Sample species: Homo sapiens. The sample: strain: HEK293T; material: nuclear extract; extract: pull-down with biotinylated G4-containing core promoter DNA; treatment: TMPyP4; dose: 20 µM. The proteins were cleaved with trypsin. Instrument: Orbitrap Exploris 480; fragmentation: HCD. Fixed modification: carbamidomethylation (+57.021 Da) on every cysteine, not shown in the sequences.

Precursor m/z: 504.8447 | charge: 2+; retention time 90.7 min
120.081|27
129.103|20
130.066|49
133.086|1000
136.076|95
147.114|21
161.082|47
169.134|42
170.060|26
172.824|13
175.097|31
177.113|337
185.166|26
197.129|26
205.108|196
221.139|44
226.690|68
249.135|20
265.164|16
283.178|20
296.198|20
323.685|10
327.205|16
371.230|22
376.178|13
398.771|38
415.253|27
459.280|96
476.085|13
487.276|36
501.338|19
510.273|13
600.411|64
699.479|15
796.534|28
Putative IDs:
- VLPVVLQLK, probability 90%
Formula: C49H89N11O11
Explained intensity: 10%
Bond coverage: 5 of 8
From protein: Nucleolar complex protein 2 homolog (NOC2L, Q9Y3T9)
Residues: 547-555
Taxon: Homo sapiens
Observed mass: 1007.675 Da
Interpreted peaks: 129.103 y1-H2O; 147.114 y1; 185.166 a2; 371.230 y3-NH3; 398.771 y7(2+); 501.338 y4; 600.411 y5; 699.479 y6; 796.534 y7